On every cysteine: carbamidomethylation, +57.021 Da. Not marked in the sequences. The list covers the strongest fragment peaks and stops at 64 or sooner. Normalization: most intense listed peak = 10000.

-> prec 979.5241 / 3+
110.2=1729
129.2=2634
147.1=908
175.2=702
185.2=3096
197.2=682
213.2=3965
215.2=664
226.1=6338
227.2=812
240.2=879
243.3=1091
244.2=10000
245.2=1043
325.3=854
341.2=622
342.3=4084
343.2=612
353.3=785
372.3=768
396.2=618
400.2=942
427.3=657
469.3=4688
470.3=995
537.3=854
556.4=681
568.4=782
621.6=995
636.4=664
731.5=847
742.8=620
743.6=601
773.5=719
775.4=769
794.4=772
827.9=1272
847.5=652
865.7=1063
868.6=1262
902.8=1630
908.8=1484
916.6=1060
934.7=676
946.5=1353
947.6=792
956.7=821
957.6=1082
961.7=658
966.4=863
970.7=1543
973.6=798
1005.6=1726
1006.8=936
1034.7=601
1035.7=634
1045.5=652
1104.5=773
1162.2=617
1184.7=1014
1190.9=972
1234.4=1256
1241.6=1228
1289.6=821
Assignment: VLEITGPHSYEQVLQHVHHYVPKPK isolated at M+1
Probability: 0.70
Next best: VLEITGPHSYEQVLEHVHHYVPKPK (0.20)
The fragments do not clearly separate these candidates.
Precursor neutral mass: 2935.550 Da (M+1 peak)
Explained peaks for the leading candidate:
y1	147.1
y2	244.2
y3	372.3
y4	469.3
y5	568.4
y6	731.5
y7	868.6
y8	1005.6
y10++	621.6
y18+++	742.8
y19++	1162.2
y20++	1190.9
y20+++	794.4
y21+++	827.9
y22+++	865.7
y23+++	908.8
y24+++	946.5
b2	213.2
b3	342.3
b5	556.4
b8	847.5
b9	934.7
b16++	916.6
b17++	966.4
b18++	1034.7
b20++	1184.7
b21++	1234.4
y1-H2O	129.2
y2-H2O	226.1
a2	185.2
a4	427.3
y10 or y21++	1241.6
imm H	110.2
y4 iso1	470.3
y8 iso1	1006.8

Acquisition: Proteins were cut into peptides with trypsin. Analysis was carried out on Orbitrap Fusion Lumos. MS2 resolution: low (0.5 m/z tolerance).